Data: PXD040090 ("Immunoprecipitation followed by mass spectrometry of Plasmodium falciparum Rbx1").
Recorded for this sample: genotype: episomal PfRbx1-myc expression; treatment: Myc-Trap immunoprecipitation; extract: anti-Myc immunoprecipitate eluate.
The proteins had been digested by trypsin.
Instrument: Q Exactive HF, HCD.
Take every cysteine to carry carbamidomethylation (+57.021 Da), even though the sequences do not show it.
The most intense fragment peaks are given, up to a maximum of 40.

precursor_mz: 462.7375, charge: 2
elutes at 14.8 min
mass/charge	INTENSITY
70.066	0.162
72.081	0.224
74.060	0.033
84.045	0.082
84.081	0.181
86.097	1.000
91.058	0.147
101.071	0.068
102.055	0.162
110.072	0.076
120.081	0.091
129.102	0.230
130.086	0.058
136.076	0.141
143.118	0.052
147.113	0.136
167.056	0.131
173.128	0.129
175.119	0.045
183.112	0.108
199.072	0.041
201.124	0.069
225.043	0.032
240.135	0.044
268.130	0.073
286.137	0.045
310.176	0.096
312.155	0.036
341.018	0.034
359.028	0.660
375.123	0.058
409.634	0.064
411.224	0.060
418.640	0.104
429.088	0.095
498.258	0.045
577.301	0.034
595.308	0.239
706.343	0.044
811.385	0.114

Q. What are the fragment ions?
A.
m/z 147.113: y1 +K
m/z 310.176: y2 +Y
m/z 411.224: y3 +T
m/z 498.258: y4 +S
m/z 595.308: y5 +P
m/z 811.385: y7 +SE
m/z 201.124: b2 +LS
m/z 129.102: y1-H2O
m/z 130.086: y1-NH3
m/z 577.301: y5-H2O
m/z 706.343: y6-H2O
m/z 183.112: b2-H2O
m/z 312.155: b3-H2O
m/z 173.128: a2
m/z 70.066: imm. P
m/z 74.060: imm. T
m/z 84.045: imm. E-H2O
m/z 84.081: imm. K-NH3
m/z 86.097: imm. L/I
m/z 102.055: imm. E
m/z 136.076: imm. Y

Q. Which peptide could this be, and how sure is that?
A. LSEPSTYK
Match confidence: 99%

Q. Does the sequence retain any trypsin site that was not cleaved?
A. No.

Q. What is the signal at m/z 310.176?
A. Assignment for m/z 310.176: y2, i.e. the last 2 residues (YK), charge 1+.